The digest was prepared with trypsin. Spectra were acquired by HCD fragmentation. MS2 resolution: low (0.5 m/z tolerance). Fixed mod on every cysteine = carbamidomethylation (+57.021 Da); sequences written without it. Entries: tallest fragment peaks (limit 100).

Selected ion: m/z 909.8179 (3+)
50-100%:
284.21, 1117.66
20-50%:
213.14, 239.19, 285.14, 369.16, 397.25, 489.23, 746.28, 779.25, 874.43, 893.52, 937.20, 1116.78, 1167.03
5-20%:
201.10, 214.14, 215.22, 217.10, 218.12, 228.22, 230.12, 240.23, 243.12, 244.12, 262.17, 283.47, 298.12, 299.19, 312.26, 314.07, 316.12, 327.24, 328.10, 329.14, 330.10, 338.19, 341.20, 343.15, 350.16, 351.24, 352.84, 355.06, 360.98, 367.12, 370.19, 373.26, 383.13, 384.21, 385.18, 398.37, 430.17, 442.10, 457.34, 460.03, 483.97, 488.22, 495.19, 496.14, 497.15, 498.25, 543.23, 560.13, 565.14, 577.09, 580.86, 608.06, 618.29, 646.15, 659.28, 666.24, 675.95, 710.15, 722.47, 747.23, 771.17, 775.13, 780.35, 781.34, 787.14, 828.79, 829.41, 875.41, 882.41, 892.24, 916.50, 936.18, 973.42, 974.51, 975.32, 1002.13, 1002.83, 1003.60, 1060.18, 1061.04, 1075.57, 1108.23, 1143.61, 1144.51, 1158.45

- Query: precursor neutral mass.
  Neutral mass: 2726.432 Da; formula: (m/z − 1.00728) × 3.

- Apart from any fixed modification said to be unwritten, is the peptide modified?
  None.

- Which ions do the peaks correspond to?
  m/z 244.12: y2-H2O
m/z 262.17: y2
m/z 284.21: b3
m/z 397.25: b4
m/z 489.23: y5
m/z 618.29: y6
m/z 746.28: y7
m/z 874.43: y8
m/z 875.41: y8 M+1
m/z 973.42: y9
m/z 1002.13: y19++
m/z 1116.78: y21++
m/z 1143.61: y11

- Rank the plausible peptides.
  {"IAVIVNDMSEVNIDAGLVKQEGGLSR": 0.98}

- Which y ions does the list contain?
  y2, y5, y6, y7, y8, y9, y11, y19 and y21.

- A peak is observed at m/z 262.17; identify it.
  What appears at m/z 262.17 is y2, namely the last 2 residues (SR), charge 1+.

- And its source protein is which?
  Zinc chaperone YciC (yciC, P94400), residues 33 to 58.